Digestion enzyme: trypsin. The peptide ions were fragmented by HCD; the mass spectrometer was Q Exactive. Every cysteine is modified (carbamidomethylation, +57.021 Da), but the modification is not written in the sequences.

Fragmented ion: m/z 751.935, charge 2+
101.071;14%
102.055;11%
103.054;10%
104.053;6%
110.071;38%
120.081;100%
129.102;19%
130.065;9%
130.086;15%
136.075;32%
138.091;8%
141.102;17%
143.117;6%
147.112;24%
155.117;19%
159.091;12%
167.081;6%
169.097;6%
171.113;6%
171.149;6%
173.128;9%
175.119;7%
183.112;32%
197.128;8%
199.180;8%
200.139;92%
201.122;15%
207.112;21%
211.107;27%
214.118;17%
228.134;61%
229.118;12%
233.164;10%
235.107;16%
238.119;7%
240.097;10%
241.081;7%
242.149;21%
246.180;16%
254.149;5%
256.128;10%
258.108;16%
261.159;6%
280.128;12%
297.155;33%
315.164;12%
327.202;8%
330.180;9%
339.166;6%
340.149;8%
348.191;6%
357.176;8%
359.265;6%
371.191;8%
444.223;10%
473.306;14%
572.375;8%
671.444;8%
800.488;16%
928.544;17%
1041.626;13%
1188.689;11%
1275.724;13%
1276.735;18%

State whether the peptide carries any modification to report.
Nope.

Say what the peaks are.
147.112 -> y1, 246.180 -> y2, 359.265 -> y3, 473.306 -> y4, 572.375 -> y5, 671.444 -> y6, 800.488 -> y7, 928.544 -> y8, 1041.626 -> y9, 1188.689 -> y10, 1275.724 -> y11, 228.134 -> b2, 315.164 -> b3, 129.102 -> y1-H2O, 130.086 -> y1-NH3, 211.107 -> b2-NH3, 297.155 -> b3-H2O, 444.223 -> b4-H2O, 200.139 -> a2, 173.128 -> int. LS-CO, 183.112 -> int. LS-H2O, 201.122 -> int. LS, 207.112 -> int. SF-CO, 214.118 -> int. VN, 229.118 -> int. EV, 233.164 -> int. FL-CO, 235.107 -> int. SF, 240.097 -> int. QE-H2O, 242.149 -> int. LQ, 258.108 -> int. QE, 261.159 -> int. FL, 327.202 -> int. VNI, 330.180 -> int. LSF-H2O, 339.166 -> int. QEV-H2O, 348.191 -> int. LSF, 357.176 -> int. QEV, 371.191 -> int. LQE, 101.071 -> immonium Q, 102.055 -> immonium E, 120.081 -> immonium F, 1276.735 -> y11 M+1

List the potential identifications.
1. NLSFLQEVVNIVK - almost certain